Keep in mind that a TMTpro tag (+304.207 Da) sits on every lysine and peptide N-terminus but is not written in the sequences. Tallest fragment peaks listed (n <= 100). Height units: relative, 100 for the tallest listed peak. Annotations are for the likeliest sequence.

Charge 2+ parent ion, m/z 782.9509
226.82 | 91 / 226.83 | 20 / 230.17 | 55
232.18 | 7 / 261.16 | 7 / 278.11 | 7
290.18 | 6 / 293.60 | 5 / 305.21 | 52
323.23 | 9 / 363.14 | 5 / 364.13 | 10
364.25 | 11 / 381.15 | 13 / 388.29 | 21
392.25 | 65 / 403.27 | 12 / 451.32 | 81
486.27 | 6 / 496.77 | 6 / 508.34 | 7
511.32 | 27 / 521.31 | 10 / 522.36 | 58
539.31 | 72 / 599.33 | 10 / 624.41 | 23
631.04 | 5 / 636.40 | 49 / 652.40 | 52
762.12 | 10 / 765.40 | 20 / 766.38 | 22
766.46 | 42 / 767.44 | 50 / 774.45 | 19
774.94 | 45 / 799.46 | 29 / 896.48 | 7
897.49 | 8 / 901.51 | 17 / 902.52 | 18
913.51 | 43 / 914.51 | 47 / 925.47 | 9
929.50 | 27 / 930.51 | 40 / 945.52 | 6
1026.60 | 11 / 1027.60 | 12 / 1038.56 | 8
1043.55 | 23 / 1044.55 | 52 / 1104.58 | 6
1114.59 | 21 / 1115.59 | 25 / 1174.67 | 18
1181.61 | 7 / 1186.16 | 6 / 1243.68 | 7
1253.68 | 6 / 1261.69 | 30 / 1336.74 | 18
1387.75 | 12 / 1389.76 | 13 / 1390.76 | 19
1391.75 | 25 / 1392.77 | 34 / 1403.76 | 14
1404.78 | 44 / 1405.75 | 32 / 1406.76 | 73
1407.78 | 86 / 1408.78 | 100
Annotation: {"y1+": 451.32, "y2+": 522.36, "y3+": 636.40, "y4+": 799.46, "y5+": 913.51, "b1+": 392.25, "b2+": 539.31, "b3+": 652.40, "b5+": 929.50, "b6+": 1043.55, "b7+": 1114.59, "y5-NH3+": 896.48, "b2-H2O+": 521.31, "a1+": 364.25, "a2+": 511.32, "a3+": 624.41, "a5+": 901.51, "prec-NH3++": 774.45, "whole tag": 305.21, "a5+ isotope": 902.52, "y5+ isotope": 914.51, "b7+ isotope": 1115.59}
Sequences that fit: {"SFINYNAK": "99%"}
Calculated mass: 1563.8906 Da | Error: -2.2 ppm | Intensity explained: 40% | Bonds covered: 7 of 7 | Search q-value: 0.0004 | Species: Bdellovibrio bacteriovorus

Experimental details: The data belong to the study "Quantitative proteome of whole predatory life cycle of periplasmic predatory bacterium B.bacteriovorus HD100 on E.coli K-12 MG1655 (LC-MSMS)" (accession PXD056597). The sample originates from Bdellovibrio bacteriovorus HD100. Recorded for this sample: strain: HD100 and K-12 MG1655; material: cell pellet; genotype: wild type; medium: Ca/HEPES buffer. Digestion enzyme: trypsin. What were the spectra measured on? Orbitrap Fusion Lumos.